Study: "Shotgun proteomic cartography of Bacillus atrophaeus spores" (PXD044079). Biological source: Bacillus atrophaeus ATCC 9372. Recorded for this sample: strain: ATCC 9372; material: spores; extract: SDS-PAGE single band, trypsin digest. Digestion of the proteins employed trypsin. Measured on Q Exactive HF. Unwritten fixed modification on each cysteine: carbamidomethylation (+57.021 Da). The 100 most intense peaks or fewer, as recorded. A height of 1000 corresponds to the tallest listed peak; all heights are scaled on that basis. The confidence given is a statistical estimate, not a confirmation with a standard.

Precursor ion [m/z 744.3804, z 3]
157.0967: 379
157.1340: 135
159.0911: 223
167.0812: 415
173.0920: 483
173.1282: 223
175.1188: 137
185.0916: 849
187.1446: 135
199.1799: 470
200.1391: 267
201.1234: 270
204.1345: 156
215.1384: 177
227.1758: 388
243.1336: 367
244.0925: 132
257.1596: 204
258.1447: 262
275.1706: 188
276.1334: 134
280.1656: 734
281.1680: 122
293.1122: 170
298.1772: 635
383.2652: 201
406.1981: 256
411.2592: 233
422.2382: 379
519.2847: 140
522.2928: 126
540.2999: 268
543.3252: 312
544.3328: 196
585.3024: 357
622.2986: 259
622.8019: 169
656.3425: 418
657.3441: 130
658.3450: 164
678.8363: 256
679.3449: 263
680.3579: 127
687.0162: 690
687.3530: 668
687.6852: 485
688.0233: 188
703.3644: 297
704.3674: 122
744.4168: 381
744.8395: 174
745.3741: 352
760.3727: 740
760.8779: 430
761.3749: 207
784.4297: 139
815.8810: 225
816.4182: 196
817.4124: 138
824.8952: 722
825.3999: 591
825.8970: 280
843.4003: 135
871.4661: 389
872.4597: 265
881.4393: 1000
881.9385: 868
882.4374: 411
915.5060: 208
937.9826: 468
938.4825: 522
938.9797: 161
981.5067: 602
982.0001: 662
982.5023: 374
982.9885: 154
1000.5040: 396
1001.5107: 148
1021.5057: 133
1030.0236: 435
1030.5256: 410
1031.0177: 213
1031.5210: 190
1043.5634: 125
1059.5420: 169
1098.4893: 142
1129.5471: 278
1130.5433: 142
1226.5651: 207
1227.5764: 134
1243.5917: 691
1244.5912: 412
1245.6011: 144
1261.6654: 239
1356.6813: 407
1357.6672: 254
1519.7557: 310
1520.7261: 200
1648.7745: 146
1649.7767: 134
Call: TAPSILEYLNEESKAYFQK
Match probability: 99%
Lower-ranked matches: nothing close
Chemical formula: C102H155N23O33
Calculated mass: 2230.1158 Da
Explained intensity: 82%
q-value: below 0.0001
From protein: Histidine--tRNA ligase (hisS, A0ABM5LZI4)
Residues: 220-238
Fragment matches: 157.0967 (int PS-CO) | 167.0812 (int PS-H2O) | 173.0920 (b_2) | 173.1282 (int SI-CO) | 185.0916 (int PS) | 199.1799 (int IL-CO) | 200.1391 (int KA) | 201.1234 (int SI) | 215.1384 (int LE-CO) | 227.1758 (int IL) | 243.1336 (int LE) | 244.0925 (int NE) | 257.1596 (y_2-H2O) | 258.1447 (y_2-NH3) | 275.1706 (y_2) | 276.1334 (int FQ) | 280.1656 (int PSI-H2O) | 281.1680 (int PSI-H2O 13C) | 293.1122 (int EY) | 298.1772 (int PSI) | 406.1981 (int LEY) | 411.2592 (int PSIL) | 422.2382 (y_3) | 519.2847 (int ILEY) | 540.2999 (int PSILE) | 585.3024 (y_4) | 622.2986 (y_10^2) | 622.8019 (y_10^2 13C) | 656.3425 (y_5) | 657.3441 (y_5 13C) | 678.8363 (y_11^2) | 687.0162 (y_17^3) | 687.3530 (y_17^3 13C) | 687.6852 (y_17^3 13C2) | 688.0233 (y_17^3 13C3) | 703.3644 (int PSILEY) | 704.3674 (int PSILEY 13C) | 760.3727 (y_12^2) | 760.8779 (y_12^2 13C) | 761.3749 (y_12^2 13C2) | 784.4297 (y_6) | 815.8810 (y_13-H2O^2) | 824.8952 (y_13^2) | 825.3999 (y_13^2 13C) | 825.8970 (y_13^2 13C2) | 871.4661 (y_7) | 881.4393 (y_14^2) | 881.9385 (y_14^2 13C) | 882.4374 (y_14^2 13C2) | 937.9826 (y_15^2) | 938.4825 (y_15^2 13C) | 938.9797 (y_15^2 13C2) | 981.5067 (y_16^2) | 982.0001 (y_16^2 13C) | 982.5023 (y_16^2 13C2) | 1000.5040 (y_8) | 1001.5107 (y_8 13C) | 1021.5057 (y_17-NH3^2) | 1030.0236 (y_17^2) | 1030.5256 (y_17^2 13C) | 1129.5471 (y_9) | 1130.5433 (y_9 13C) | 1226.5651 (y_10-NH3) | 1227.5764 (y_10-NH3 13C) | 1243.5917 (y_10) | 1244.5912 (y_10 13C) | 1245.6011 (y_10 13C2) | 1356.6813 (y_11) | 1519.7557 (y_12) | 1648.7745 (y_13) | 1649.7767 (y_13 13C)